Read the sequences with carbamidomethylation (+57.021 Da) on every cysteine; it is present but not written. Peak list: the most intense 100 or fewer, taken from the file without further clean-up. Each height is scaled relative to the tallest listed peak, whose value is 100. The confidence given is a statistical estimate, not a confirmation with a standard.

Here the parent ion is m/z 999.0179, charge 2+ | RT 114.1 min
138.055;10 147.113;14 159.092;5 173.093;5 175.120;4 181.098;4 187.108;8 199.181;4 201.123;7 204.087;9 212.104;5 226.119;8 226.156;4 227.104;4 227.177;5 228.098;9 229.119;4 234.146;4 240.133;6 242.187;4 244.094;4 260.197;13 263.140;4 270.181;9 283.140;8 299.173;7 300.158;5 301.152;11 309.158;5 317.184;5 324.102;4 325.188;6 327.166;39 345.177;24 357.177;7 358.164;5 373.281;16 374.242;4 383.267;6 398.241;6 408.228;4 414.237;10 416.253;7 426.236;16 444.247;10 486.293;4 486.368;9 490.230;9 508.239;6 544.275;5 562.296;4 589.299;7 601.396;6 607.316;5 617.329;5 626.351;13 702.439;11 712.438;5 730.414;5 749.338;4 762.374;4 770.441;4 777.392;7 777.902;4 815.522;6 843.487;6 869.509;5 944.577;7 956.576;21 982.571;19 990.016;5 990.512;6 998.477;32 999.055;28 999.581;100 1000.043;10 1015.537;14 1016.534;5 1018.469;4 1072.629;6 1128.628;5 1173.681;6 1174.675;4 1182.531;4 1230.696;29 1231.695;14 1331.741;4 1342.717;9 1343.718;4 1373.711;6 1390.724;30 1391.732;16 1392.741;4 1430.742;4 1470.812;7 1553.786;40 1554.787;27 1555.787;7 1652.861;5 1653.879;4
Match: VSGTVYCGTQELTDILIK
Posterior probability: 99%
Elemental formula: C87H145N21O30S; Precursor mass error: +1.3 ppm; Explained intensity: 48%; Bond coverage: 15 of 17; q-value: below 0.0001; Organism: Nematostella vectensis; Measured neutral mass: 1996.021 Da; Residues the ladder does not order: V1-S2, G3-T4
Peak labels:
ion	m/z
y1	147.11
b2	187.11
internal IL-CO	199.18
internal TV	201.12
b3-H2O	226.12
internal IL	227.18
internal DI	229.12
y2-H2O	242.19
y2	260.20
internal VY	263.14
a4	317.18
internal YC	324.10
b4-H2O	327.17
b4	345.18
y3	373.28
a5	416.25
b5-H2O	426.24
b5	444.25
y4	486.37
b6-H2O	589.30
y5	601.40
b6	607.32
y6	702.44
b7-H2O	749.34
y13++	777.39
y7	815.52
y8	944.58
parent-H2O++	990.02
parent-H2O++ isotope	990.51
y9	1072.63
y10	1173.68
y10 isotope	1174.68
b11	1182.53
y11	1230.70
y11 isotope	1231.70
y12-NH3	1373.71
y12	1390.72
y12 isotope	1391.73
y12 2nd isotope	1392.74
y13	1553.79
y13 isotope	1554.79
y13 2nd isotope	1555.79
y14	1652.86
y14 isotope	1653.88

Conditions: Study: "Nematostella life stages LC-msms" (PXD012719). Sample species: Nematostella vectensis. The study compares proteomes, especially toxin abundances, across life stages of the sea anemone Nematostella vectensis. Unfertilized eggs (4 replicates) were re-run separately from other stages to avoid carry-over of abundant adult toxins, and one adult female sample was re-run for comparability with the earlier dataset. Cleavage enzyme: trypsin. Fragmentation: HCD; instrument: Q Exactive.